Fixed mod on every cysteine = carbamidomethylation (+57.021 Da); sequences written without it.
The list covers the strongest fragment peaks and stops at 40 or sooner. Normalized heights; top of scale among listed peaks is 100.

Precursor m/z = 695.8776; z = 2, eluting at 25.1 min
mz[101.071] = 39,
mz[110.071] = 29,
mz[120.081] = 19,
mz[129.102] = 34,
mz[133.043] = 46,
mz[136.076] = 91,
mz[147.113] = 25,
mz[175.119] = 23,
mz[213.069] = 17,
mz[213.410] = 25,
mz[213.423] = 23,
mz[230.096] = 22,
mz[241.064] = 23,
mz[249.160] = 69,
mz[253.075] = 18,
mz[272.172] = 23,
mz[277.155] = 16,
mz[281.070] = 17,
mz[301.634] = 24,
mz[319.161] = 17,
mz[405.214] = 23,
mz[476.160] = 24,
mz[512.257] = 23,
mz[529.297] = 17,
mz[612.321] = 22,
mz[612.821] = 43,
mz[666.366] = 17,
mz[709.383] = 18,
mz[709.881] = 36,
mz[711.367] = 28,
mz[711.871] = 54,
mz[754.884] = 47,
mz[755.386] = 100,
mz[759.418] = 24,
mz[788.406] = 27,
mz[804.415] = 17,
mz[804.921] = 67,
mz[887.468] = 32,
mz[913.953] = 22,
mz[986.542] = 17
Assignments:
ion	m/z
y1	147.11
y4	512.26
y6	788.41
y7	887.47
y8	986.54
b2	277.16
b3	405.21
y1-H2O	129.10
a2	249.16
imm Q	101.07
imm H	110.07
imm Y	136.08
Putative peptide: YIQVVYLHNNK - almost certain, 99%
Mods: none
Monoisotopic mass: 1389.7405 Da
Error: +0.1 ppm
Backbone bonds with an ion: 6 of 10
Protein match: Decorin (dcn.L, Q66J59)
Protein positions: 298-308
Organism: Xenopus laevis
Order not fixed by the main ion series: Y1-I2, Y6-L7, H8-N10

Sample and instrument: Derived from Xenopus laevis. Stage NF60 calvaria cleaned with collagenase/trypsin and dried, chondroitinase-treated, then extracted sequentially with 4 M guanidine (E1) and 0.5 M EDTA (E2). SP3 cleanup and trypsin digestion, reversed-phase nanoLC on UltiMate 3000 with Q Exactive HF-X, HCD. Sample conditions: material: calvaria bone (frontoparietal); time: stage NF60 (metamorphic tadpole). The digest was prepared with trypsin. How were the spectra acquired? On Q Exactive HF-X, using HCD.